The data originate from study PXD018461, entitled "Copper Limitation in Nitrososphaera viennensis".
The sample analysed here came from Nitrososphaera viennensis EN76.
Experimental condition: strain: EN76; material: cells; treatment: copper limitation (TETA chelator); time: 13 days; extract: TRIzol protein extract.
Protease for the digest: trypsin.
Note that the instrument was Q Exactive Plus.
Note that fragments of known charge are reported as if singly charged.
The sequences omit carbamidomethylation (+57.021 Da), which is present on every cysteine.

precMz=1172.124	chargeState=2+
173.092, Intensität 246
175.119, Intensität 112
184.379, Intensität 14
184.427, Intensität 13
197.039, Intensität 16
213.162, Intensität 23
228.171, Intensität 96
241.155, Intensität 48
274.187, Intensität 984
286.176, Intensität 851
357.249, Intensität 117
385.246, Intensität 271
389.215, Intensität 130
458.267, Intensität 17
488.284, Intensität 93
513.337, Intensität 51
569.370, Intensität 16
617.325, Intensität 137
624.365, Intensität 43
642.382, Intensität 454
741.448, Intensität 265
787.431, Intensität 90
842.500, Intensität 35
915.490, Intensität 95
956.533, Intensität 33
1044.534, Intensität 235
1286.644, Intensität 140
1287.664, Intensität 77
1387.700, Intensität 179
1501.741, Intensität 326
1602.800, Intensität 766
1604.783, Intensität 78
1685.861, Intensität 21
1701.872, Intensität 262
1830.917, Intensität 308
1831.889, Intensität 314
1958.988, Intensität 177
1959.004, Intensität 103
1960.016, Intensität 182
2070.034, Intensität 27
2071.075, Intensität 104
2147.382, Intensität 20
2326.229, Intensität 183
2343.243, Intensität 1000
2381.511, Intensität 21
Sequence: TALVKEVTNTLEEQGLEVDVR (confidence 99%)
Modifications: none; Monoisotopic mass: 2342.2329 Da; Explained intensity: 87%; Protein's organism: Nitrososphaera viennensis; Residues whose order the peaks leave open: T1-A2, L11-E12, G15-L16
Fragment matches:
p	2343.243
y2	274.187
b3	286.176
y14	1602.800
b6	642.382
y13	1501.741
y16	1830.917
b4	385.246
b7	741.448
y15	1701.872
b2	173.092
y9	1044.534
y17 iso1	1960.016
y12	1387.700
y11	1286.644
y5	617.325
y3	389.215
a4	357.249
y1	175.119
y17	1959.004
internal VK	228.171
y8	915.490
y4	488.284
y7	787.431
b5	513.337
b6-H2O	624.365
b8	842.500
b9	956.533
b19	2070.034
internal LV	213.162